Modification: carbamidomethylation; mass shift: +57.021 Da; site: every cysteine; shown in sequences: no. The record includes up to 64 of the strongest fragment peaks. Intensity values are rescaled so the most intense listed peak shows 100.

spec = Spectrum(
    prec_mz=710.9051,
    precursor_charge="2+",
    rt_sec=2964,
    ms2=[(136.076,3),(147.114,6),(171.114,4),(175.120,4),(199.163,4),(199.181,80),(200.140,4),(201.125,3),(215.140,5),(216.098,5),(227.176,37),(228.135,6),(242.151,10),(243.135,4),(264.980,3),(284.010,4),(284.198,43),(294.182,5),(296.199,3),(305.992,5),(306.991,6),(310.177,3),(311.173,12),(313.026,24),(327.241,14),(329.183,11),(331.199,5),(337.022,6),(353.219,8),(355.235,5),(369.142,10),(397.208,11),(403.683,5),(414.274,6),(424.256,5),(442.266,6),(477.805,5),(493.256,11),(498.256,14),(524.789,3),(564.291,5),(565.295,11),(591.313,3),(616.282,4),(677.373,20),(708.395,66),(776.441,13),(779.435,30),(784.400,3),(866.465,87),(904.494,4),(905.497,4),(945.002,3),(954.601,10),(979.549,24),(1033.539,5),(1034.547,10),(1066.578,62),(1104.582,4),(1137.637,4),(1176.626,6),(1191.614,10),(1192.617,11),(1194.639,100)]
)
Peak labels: 147.114 [y1 +K]; 310.177 [y2 +Y]; 397.208 [y3 +S]; 498.256 [y4 +T]; 708.395 [y6 +PL]; 779.435 [y7 +A]; 866.465 [y8 +S]; 979.549 [y9 +L]; 1066.578 [y10 +S]; 1194.639 [y12 +GA]; 227.176 [b2 +IL]; 284.198 [b3 +G]; 355.235 [b4 +A]; 442.266 [b5 +S]; 524.789 [y10-H2O++]; 1176.626 [y12-H2O]; 424.256 [b5-H2O]; 199.181 [a2]; 327.241 [a4]; 414.274 [a5]; 171.114 [internal LG]; 201.125 [internal SL]; 215.140 [internal LT]; 216.098 [internal GAS]; 242.151 [internal LGA]; 329.183 [internal LGAS]; 136.076 [imm(Y)]
Ranked matches:
- ILGASLSAPLTSYK: very strong, 99%
Modifications: none | Mass error: -1.2 ppm | Intensity explained: 72% | From protein: Leucine--tRNA ligase, cytoplasmic (LARS1, Q9P2J5) | Order not shown by the fragments: P9-L10

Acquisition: Sample species: Homo sapiens. Fragmented by HCD.